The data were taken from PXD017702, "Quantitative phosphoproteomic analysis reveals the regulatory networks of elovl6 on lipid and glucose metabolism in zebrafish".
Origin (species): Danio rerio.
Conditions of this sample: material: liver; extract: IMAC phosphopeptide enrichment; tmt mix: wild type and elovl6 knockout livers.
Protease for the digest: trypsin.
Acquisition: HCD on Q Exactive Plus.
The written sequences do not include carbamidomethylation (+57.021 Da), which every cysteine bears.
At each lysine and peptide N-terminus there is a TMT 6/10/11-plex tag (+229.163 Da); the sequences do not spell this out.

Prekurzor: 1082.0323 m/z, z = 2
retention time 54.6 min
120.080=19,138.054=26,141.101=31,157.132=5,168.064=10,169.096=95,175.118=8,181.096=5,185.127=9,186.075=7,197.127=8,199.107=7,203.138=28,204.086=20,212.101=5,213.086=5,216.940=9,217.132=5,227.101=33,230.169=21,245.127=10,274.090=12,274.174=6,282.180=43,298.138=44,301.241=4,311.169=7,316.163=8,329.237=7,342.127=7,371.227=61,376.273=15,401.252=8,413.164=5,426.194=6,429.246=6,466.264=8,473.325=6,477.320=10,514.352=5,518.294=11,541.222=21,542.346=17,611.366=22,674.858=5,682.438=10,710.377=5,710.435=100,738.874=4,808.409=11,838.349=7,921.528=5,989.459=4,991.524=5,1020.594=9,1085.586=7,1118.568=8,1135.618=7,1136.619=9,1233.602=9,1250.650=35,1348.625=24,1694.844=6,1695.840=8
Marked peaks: {"120.080": "imm(F)", "185.127": "y2-H2O", "203.138": "y2", "230.169": "intact tag", "274.174": "y3", "282.180": "internal PAL", "298.138": "internal PEA", "301.241": "a1", "311.169": "internal VPN", "316.163": "internal AFP", "329.237": "b1", "342.127": "internal DPE", "371.227": "y4", "413.164": "internal DPEA", "426.194": "internal PNVD", "429.246": "internal FPAL", "514.352": "a4", "518.294": "y5", "541.222": "internal PNVDD", "542.346": "b4", "611.366": "b5-H3PO4", "710.435": "b6-H3PO4", "808.409": "b6", "921.528": "b8-H3PO4", "1020.594": "b9-H3PO4", "1118.568": "b9", "1135.618": "b10-H3PO4", "1136.619": "b10-H3PO4 isotope", "1233.602": "b10", "1250.650": "b11-H3PO4", "1348.625": "b11", "1694.844": "b15-H3PO4", "1695.840": "b15-H3PO4 isotope"}
Best hit: VGGVS(+79.97)VPNVDDPEAFPALA
Match confidence: 99%
Modifications: phosphorylation on S5
Calculated mass: 2162.0500 Da
Precursor error: +0.0 ppm
Share of listed intensity explained: 60%
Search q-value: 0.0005
Protein: SERPINE1 mRNA-binding protein 1 isoform X1 (serbp1a, F1Q5Q3)
Residues: 374-392